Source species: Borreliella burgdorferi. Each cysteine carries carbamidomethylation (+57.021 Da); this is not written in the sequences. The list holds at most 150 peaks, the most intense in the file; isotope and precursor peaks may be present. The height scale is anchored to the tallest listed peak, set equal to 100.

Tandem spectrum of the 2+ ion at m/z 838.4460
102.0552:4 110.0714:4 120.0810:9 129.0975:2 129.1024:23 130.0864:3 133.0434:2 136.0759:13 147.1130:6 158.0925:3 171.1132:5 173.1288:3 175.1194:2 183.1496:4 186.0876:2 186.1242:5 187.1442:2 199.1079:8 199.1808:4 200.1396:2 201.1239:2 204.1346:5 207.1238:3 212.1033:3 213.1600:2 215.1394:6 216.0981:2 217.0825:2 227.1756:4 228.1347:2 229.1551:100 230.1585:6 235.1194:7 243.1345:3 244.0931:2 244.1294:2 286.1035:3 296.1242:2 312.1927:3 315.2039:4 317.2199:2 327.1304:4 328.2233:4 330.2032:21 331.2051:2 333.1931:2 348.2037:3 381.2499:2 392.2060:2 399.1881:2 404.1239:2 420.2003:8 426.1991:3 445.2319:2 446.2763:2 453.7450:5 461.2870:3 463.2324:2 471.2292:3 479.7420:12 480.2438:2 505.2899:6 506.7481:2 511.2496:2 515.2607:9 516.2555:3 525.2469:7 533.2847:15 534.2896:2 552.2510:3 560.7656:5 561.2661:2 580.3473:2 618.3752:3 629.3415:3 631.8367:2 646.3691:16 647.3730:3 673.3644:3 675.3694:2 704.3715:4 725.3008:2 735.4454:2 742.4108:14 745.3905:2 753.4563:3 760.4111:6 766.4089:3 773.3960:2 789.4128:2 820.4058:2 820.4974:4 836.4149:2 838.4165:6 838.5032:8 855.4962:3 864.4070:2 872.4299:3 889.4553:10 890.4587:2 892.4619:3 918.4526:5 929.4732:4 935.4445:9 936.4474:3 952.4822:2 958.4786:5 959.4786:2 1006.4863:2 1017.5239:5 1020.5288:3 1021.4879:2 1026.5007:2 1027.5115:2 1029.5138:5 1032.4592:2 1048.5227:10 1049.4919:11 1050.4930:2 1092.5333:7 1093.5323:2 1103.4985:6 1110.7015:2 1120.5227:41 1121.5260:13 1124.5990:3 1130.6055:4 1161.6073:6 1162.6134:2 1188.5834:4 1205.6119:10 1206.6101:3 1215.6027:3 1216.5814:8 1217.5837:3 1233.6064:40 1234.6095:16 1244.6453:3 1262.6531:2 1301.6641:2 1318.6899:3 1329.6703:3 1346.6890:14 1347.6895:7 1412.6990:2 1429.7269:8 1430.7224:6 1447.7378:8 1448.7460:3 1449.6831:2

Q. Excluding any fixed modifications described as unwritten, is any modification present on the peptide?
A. Negative.

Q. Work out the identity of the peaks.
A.
mz,ion
229.1551,y2 +PI
330.2032,y3 +T
186.0876,b2 +NA
420.2003,b4 +PH
533.2847,b5 +L
646.3691,b6 +I
760.4111,b7 +N
889.4553,b8 +E
445.2319,b8++
1049.4919,b9 +C
525.2469,b9++
1120.5227,b10 +A
560.7656,b10++
1233.6064,b11 +L
1346.6890,b12 +I
1447.7378,b13 +T
312.1927,y3-H2O
516.2555,b5-NH3
629.3415,b6-NH3
872.4299,b8-NH3
1032.4592,b9-NH3
1103.4985,b10-NH3
552.2510,b10-NH3++
1215.6027,b11-H2O
1216.5814,b11-NH3
1329.6703,b12-NH3
1429.7269,b13-H2O
158.0925,a2
392.2060,a4
505.2899,a5
618.3752,a6
1021.4879,a9
1092.5333,a10
1205.6119,a11
1318.6899,a12
171.1132,TP-CO internal
187.1442,IT-CO internal
199.1079,TP internal
199.1808,LI-CO internal
200.1396,IN-CO internal
207.1238,PH-CO internal
215.1394,IT internal
216.0981,NE-CO internal
227.1756,LI internal
228.1347,IN internal
235.1194,PH internal
244.0931,NE internal
328.2233,LIT internal
348.2037,PHL internal
404.1239,NEC internal
461.2870,PHLI internal
704.3715,PHLINE internal
102.0552,imm(E)
110.0714,imm(H)
133.0434,imm(C(cam))
230.1585,y2 isotope
331.2051,y3 isotope
534.2896,b5 isotope
561.2661,b10++ isotope
647.3730,b6 isotope
890.4587,b8 isotope
1050.4930,b9 isotope
1093.5323,a10 isotope
1121.5260,b10 isotope
1206.6101,a11 isotope
1217.5837,b11-NH3 isotope
1234.6095,b11 isotope
1347.6895,b12 isotope
1430.7224,b13-H2O isotope
1448.7460,b13 isotope

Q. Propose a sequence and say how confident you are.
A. {"NAPHLINECALITPI": "confident"}

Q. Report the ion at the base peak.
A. That peak, m/z 229.1551, is y2: the last 2 residues (PI), charge 1+.